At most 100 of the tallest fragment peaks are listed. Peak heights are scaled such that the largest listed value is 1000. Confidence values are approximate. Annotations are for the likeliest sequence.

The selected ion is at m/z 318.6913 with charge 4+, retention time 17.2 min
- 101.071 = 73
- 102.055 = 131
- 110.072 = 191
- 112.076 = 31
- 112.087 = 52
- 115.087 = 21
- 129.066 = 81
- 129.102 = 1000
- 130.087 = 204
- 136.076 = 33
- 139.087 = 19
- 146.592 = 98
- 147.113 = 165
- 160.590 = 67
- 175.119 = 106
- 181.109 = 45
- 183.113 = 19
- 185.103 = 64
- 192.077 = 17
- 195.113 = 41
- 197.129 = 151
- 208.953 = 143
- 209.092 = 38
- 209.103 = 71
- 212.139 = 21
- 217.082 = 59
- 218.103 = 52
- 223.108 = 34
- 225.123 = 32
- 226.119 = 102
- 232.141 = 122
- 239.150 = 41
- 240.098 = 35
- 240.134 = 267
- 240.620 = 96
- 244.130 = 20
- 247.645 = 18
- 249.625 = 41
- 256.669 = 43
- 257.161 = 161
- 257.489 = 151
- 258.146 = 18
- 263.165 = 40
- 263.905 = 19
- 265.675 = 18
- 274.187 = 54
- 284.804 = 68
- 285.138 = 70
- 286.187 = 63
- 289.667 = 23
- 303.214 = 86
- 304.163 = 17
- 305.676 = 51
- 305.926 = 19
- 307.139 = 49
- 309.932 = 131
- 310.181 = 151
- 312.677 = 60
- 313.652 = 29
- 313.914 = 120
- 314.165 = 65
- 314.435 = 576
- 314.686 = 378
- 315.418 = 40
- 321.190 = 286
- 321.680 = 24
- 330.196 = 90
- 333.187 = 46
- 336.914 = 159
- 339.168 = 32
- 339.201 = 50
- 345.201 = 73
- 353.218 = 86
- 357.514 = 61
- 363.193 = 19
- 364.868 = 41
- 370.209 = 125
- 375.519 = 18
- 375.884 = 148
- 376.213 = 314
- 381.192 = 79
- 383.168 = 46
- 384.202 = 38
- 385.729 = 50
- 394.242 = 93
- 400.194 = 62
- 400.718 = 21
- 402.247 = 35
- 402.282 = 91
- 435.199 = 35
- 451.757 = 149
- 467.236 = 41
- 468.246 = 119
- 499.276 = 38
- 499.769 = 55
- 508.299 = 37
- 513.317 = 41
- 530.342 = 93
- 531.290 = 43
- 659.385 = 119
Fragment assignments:
| m/z | ion |
|---|---|
| 147.11 | y1 +K |
| 303.21 | y2 +R |
| 402.28 | y3 +V |
| 530.34 | y4 +Q |
| 265.68 | y4++ |
| 659.39 | y5 +E |
| 330.20 | y5++ |
| 394.24 | y6++ +K |
| 263.17 | y6+++ |
| 451.76 | y7++ +D |
| 508.30 | y8++ +L |
| 339.20 | y8+++ |
| 257.16 | b2 +KQ |
| 375.88 | b9+++ |
| 129.10 | y1-H2O |
| 130.09 | y1-NH3 |
| 286.19 | y2-NH3 |
| 513.32 | y4-NH3 |
| 321.19 | y5-H2O++ |
| 321.68 | y5-NH3++ |
| 385.73 | y6-NH3++ |
| 239.15 | b2-H2O |
| 240.13 | b2-NH3 |
| 353.22 | b3-NH3 |
| 468.25 | b4-NH3 |
| 363.19 | b6-NH3++ |
| 314.44 | precursor-NH3++++ |
| 101.07 | immonium Q |
| 102.06 | immonium E |
| 112.09 | immonium R-NH3 |
| 314.69 | precursor-NH3++++ M+1 |
Top candidate: KQLDKEQVRK [0.99]
Modifications: none
Calculated monoisotopic mass: 1270.7357 Da
Backbone bonds with an ion: 8 of 9
Organism: Homo sapiens
Residues whose order the peaks leave open: K1-Q2

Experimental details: Species: Homo sapiens. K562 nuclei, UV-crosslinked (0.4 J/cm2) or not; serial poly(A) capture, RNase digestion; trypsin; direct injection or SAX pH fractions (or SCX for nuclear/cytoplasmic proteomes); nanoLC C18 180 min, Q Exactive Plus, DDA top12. Sample details: strain: K562; material: nuclear fraction; extract: total protein; method: nanoLC-MS/MS Q Exactive Plus, data-dependent. The enzyme used for digestion was trypsin. Fragmentation was carried out by HCD.